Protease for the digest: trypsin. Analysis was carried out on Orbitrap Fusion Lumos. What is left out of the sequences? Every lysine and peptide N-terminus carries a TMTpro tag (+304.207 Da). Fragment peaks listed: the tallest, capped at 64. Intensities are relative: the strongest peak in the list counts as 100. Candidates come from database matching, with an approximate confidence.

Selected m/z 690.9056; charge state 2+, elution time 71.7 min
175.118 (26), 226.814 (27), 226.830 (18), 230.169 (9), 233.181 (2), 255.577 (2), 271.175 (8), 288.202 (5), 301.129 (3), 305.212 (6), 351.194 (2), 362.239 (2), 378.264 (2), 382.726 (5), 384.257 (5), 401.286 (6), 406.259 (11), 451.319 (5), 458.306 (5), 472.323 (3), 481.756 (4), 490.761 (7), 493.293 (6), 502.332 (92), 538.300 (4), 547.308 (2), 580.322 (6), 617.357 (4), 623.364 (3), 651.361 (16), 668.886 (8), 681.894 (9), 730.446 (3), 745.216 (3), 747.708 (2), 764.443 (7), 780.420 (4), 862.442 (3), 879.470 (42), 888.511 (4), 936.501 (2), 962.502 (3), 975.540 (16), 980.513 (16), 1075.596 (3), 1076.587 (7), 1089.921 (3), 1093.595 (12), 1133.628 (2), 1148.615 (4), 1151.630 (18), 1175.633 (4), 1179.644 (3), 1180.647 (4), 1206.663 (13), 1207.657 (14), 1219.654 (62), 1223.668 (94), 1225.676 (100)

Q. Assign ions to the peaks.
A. y1 +R = 175.118; y2 +L = 288.202; y3 +L = 401.286; y4 +T = 502.332; y5 +D = 617.357; y6 +L = 730.446; y8 +SA = 888.511; y9 +S = 975.540; b1 +T = 406.259; b2 +S = 493.293; b3 +S = 580.322; b4 +A = 651.361; b5 +L = 764.443; b6 +D = 879.470; b7 +T = 980.513; b8 +L = 1093.595; y2-NH3 = 271.175; y3-NH3 = 384.257; b7-H2O = 962.502; b8-H2O = 1075.596; a1 = 378.264; a4 = 623.364; prec-H2O 2+ = 681.894; intact tag = 305.212

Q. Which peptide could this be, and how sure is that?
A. TSSALDTLLR (high)

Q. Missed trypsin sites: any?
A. The peptide contains none.

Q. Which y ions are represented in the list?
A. y1, y2, y3, y4, y5, y6, y8 and y9.